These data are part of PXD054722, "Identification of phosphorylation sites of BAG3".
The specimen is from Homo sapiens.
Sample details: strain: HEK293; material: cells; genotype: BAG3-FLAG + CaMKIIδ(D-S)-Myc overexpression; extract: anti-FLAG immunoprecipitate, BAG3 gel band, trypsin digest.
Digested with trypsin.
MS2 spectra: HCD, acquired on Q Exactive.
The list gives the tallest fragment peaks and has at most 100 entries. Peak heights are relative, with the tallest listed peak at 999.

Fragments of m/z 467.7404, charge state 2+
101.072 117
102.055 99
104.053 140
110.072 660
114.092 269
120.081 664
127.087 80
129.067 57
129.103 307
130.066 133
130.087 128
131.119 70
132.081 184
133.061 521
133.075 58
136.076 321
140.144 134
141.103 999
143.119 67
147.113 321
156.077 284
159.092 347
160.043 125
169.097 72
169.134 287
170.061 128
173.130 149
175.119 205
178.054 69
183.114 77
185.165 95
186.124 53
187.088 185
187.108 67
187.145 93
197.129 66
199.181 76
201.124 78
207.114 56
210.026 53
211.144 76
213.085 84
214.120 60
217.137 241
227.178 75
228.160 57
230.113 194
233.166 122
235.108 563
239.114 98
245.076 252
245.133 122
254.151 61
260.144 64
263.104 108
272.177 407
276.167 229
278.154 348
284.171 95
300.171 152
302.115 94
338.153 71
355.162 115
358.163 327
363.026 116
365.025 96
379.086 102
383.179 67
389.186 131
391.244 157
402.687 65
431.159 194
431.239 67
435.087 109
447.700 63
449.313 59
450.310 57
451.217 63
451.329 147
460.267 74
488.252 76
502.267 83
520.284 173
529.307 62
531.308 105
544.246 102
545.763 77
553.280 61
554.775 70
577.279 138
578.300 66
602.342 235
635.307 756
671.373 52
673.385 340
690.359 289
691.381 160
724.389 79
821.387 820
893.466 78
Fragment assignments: 102.055: immonium E, 104.053: immonium M, 129.103: y1-H2O, 130.087: y1-NH3, 147.113: y1, 159.092: immonium W, 260.144: y2-H2O, 272.177: a2, 278.154: y2, 300.171: b2, 358.163: int. DEL, 391.244: y3, 402.687: y6-NH3²⁺, 431.159: int. WDE, 502.267: y4-H2O, 520.284: y4, 544.246: b4, 635.307: y5, 821.387: y6
Candidate: LWDELMK
Reliability: 99%
Alternative assignments: none found
Mods: none; Formula: C43H67N9O12S; Monoisotopic mass: 933.4630 Da; Source protein: Leucine-rich repeat-containing protein 41 (LRRC41, Q15345); Location: 106-112; Protein's organism: Homo sapiens; Neutral mass: 933.466 Da; Residues whose order the peaks leave open: none